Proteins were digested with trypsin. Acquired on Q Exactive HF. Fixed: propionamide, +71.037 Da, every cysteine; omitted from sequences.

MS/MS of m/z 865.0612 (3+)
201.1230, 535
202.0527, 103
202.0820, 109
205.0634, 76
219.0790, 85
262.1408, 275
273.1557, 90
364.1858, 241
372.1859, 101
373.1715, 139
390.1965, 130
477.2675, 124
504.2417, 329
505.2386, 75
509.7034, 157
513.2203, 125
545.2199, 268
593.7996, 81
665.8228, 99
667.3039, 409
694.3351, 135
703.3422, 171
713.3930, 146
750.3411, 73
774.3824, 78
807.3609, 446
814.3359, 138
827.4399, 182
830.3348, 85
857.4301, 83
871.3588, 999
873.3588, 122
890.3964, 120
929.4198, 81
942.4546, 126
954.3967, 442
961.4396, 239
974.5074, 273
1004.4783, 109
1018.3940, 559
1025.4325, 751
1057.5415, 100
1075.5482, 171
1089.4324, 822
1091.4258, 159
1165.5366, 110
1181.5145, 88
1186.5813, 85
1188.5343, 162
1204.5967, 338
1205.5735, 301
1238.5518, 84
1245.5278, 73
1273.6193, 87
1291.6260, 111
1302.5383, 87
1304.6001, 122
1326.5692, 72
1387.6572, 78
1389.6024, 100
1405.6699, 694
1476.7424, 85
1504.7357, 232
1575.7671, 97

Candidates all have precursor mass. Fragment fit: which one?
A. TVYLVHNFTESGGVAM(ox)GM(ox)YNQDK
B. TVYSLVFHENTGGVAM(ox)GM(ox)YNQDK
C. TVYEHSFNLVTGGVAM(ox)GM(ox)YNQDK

A.

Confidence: 99%
Interpreted peaks:
262.1408 y2
390.1965 y3
504.2417 y4
667.3039 y5
814.3359 y6
871.3588 y7
1018.3940 y8
509.7034 y8(2+)
1089.4324 y9
545.2199 y9(2+)
1245.5278 y11
1302.5383 y12
201.1230 b2
364.1858 b3
477.2675 b4
713.3930 b6
827.4399 b7
974.5074 b8
1075.5482 b9
1204.5967 b10
1291.6260 b11
1405.6699 b13
703.3422 b13(2+)
1504.7357 b14
1575.7671 b15
372.1859 y3-18
373.1715 y3-17
750.3411 y6-64
807.3609 y7-64
954.3967 y8-64
1025.4325 y9-64
513.2203 y9-64(2+)
1181.5145 y11-64
1238.5518 y12-64
1057.5415 b9-18
1186.5813 b10-18
593.7996 b10-18(2+)
1273.6193 b11-18
665.8228 b12-18(2+)
1387.6572 b13-18
694.3351 b13-18(2+)
1476.7424 a14
202.0820 int(SGG)
205.0634 int(M(ox)G)
219.0790 int(AM(ox))